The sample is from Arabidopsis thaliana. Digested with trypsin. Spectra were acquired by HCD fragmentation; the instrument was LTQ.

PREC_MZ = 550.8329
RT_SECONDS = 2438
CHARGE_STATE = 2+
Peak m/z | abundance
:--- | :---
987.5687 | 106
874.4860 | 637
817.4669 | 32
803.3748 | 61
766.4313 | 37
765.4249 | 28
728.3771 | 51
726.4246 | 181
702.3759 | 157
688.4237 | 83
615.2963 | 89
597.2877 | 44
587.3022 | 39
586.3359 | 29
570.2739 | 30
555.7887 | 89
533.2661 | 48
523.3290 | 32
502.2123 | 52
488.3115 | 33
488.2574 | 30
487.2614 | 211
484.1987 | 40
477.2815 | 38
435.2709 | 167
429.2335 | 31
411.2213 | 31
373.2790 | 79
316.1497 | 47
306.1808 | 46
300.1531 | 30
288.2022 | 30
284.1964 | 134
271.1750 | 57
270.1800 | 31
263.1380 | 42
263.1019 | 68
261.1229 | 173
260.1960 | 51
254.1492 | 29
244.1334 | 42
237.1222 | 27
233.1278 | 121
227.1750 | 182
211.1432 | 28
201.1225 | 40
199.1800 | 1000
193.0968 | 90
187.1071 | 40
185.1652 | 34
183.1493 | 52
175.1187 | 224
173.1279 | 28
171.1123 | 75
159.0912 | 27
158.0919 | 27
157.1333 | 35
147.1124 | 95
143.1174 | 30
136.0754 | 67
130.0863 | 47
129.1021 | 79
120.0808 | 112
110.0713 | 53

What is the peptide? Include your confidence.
{"IIGESLDLIK": 0.99}

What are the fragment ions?
129.1021 = y1-H2O+ | 130.0863 = y1-NH3+ | 143.1174 = IG-CO internal | 147.1124 = y1+ | 171.1123 = IG internal | 173.1279 = SL-CO internal | 199.1800 = a2+ | 201.1225 = SL internal | 227.1750 = b2+ | 260.1960 = y2+ | 284.1964 = b3+ | 300.1531 = IGE internal | 316.1497 = SLD internal | 373.2790 = y3+ | 429.2335 = y8-NH3++ | 488.3115 = y4+ | 688.4237 = y6+ | 728.3771 = b7+ | 817.4669 = y7+ | 874.4860 = y8+ | 987.5687 = y9+

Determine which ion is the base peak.
The m/z 199.1800 peak is a2+, meaning the first 2 residues (II), charge 1+, minus CO.

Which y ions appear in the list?
y1, y2, y3, y4, y6, y7, y8 and y9.